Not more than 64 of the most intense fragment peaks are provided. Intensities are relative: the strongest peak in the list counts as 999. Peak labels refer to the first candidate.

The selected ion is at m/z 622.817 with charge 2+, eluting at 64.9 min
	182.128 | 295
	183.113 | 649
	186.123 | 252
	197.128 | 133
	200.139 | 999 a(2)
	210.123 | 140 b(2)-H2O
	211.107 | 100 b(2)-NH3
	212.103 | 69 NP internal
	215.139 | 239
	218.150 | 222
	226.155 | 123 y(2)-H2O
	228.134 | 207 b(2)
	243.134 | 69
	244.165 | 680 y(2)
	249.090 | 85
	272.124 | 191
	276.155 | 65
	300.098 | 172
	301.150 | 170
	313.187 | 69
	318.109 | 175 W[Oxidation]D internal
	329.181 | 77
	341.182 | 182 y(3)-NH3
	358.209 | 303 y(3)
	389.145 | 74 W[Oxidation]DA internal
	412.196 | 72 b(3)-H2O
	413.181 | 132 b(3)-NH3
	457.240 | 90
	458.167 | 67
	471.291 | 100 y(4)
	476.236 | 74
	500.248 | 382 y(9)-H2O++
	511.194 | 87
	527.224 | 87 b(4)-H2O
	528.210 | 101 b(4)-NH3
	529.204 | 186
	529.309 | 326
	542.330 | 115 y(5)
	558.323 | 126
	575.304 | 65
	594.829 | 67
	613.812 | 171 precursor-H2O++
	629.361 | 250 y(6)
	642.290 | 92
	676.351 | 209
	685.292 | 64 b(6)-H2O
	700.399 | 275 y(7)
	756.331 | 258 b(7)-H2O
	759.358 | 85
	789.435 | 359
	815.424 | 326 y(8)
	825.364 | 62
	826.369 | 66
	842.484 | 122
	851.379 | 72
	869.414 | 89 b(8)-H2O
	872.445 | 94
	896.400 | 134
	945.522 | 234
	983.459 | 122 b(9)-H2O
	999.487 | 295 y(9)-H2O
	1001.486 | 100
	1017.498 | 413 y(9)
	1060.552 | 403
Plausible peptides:
* QVW[Oxidation]DASAINPK - 90%
Modifications: oxidation on W3 | Molecular formula: C55H85N15O18 | Monoisotopic mass: 1243.6197 Da | Protein: Sulfur oxidation protein SoxX (soxX, Q8KDN0) | Protein's organism: Chlorobaculum tepidum

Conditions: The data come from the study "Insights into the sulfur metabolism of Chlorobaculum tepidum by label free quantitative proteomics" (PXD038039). Sample source (organism): Chlorobaculum tepidum TLS. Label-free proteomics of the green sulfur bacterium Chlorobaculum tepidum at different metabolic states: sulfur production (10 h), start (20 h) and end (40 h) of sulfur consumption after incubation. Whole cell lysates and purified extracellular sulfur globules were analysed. Conditions of this sample: material: whole cell lysate; time: 40 hours post incubation. Protein cleavage by trypsin. The peptide ions were fragmented by HCD.